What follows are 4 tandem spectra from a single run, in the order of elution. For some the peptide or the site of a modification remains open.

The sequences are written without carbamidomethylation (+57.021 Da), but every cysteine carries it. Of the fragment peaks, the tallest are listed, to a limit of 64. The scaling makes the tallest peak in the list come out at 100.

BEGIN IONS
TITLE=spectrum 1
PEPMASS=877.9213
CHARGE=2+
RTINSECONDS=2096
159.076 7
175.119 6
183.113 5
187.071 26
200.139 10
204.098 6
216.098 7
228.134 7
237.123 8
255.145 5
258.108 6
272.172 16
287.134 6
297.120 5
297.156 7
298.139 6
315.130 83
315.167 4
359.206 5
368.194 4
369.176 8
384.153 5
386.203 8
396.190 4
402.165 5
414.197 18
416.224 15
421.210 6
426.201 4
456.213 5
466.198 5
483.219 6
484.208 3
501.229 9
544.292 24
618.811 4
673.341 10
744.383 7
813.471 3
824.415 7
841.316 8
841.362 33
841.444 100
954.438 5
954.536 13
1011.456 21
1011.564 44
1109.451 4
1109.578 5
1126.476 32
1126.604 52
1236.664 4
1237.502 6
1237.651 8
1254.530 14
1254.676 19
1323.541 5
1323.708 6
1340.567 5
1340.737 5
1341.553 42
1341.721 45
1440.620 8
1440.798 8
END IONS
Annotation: [(175.12, "y1"), (272.17, "y2"), (359.21, "y3"), (416.22, "y4"), (421.21, "y8++"), (187.07, "b2"), (315.13, "b3"), (414.20, "b4"), (501.23, "b5"), (255.15, "y2-NH3"), (297.12, "b3-H2O"), (396.19, "b4-H2O"), (483.22, "b5-H2O"), (484.21, "b5-NH3"), (159.08, "a2"), (287.13, "a3"), (386.20, "a4"), (297.16, "internal-QVS-H2O"), (298.14, "internal-PAE"), (315.17, "internal-QVS")]
Peptide candidates: {"GEQVSQN(+0.98)GLPAEQGSPR": "95%"}
Theoretical neutral mass: 1753.8231 Da; Protein: Spectrin beta chain, non-erythrocytic 1 (SPTBN1, Q01082); Residues whose order the peaks leave open: G1-E2, Q6-L9, P10-Q13

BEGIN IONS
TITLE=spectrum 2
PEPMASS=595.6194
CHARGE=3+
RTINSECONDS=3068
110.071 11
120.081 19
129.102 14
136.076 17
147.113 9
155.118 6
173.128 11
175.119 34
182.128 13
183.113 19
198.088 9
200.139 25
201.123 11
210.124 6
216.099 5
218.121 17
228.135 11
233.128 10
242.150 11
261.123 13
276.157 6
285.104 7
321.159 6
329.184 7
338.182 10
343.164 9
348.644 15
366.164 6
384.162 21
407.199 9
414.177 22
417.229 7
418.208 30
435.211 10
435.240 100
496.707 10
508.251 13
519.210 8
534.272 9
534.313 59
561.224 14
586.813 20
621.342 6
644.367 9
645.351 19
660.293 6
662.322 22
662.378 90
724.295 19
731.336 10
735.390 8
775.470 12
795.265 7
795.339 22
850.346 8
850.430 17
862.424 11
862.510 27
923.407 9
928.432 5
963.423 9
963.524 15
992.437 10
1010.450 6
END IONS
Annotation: [(175.12, "y1"), (338.18, "y2"), (218.12, "y3++"), (414.18, "b3"), (321.16, "y2-NH3"), (418.21, "y3-NH3"), (329.18, "internal-QSL"), (110.07, "imm H"), (120.08, "imm F"), (136.08, "imm Y")]
Peptide candidates: {"FEHM(+15.99)YAQSLQVPYR": "90%"}
Theoretical neutral mass: 1783.8352 Da; Protein: ATP-dependent translocase ABCB1 (ABCB1, P08183); Residues whose order the peaks leave open: F1-H3, M4-V11

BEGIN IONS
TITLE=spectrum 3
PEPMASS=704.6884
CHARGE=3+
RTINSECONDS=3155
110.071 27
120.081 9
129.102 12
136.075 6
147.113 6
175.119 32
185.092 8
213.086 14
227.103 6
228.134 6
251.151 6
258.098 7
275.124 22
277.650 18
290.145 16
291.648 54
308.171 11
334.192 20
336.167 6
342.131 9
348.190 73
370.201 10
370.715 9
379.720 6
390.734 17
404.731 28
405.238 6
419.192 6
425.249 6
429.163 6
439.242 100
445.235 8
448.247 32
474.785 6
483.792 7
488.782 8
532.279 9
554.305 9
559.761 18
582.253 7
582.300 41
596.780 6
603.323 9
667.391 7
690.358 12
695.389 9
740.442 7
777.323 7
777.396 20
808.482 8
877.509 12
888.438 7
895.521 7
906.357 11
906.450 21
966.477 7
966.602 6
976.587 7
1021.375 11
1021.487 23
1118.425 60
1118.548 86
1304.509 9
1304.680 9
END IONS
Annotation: [(175.12, "y1"), (290.15, "y2"), (419.19, "y3"), (275.12, "b2"), (445.24, "b4"), (291.65, "b5++"), (348.19, "b6++"), (404.73, "b7++"), (448.25, "b8++"), (370.20, "b3-H2O"), (439.24, "b8-H2O++"), (488.78, "b9-H2O++"), (185.09, "internal-PD-CO"), (213.09, "internal-PD"), (251.15, "internal-HL"), (308.17, "internal-HLG"), (342.13, "internal-PDE"), (429.16, "internal-PDES"), (110.07, "imm H")]
Peptide candidates: {"HHLGHLLSVPDESSALEDR": "99%"}
Theoretical neutral mass: 2111.0396 Da; Protein: Mitogen-activated protein kinase kinase kinase 15 (MAP3K15, Q6ZN16); Residues whose order the peaks leave open: L3-G4, V9-L16

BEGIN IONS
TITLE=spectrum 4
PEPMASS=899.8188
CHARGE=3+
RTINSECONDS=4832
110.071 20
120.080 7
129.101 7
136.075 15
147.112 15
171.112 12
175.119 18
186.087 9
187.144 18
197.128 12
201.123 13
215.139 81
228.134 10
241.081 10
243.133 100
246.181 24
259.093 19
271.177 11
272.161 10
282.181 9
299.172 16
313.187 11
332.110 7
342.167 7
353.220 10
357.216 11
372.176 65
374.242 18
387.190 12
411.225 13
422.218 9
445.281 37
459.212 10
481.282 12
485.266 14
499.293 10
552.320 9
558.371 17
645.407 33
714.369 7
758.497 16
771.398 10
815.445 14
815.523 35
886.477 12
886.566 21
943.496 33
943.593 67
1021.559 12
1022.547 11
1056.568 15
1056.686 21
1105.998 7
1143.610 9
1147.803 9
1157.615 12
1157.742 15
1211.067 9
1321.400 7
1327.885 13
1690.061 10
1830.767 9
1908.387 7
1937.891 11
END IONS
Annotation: [(147.11, "y1"), (246.18, "y2"), (374.24, "y3"), (445.28, "y4"), (558.37, "y5"), (243.13, "b2"), (372.18, "b3"), (485.27, "b4"), (129.10, "y1-H2O"), (357.22, "y3-NH3"), (215.14, "a2"), (186.09, "internal-GAG"), (272.16, "internal-GLT"), (299.17, "internal-AQV"), (313.19, "internal-VVN"), (387.19, "internal-N(+0.98)GLT"), (422.22, "internal-VNHA"), (459.21, "internal-EELS"), (110.07, "imm H"), (136.08, "imm Y")]
Peptide candidates: {"IEELSVVNHAYN(+0.98)GLTLGAGLSLAQVK": "80%", "IEELSVVN(+0.98)HAYNGLTLGAGLSLAQVK": "10%"}
The peaks do not settle the modification site.
Protein: Aldehyde oxidase (AOX1, Q06278)

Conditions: Source organism: Homo sapiens. Sample conditions: clinical group: histologically normal; time: adult; material: adrenal gland; extract: SDS-PAGE gel protein fractionation; method: gel fractionation, LTQ Orbitrap Elite; fraction: 06. The sample was digested using trypsin. These are HCD spectra.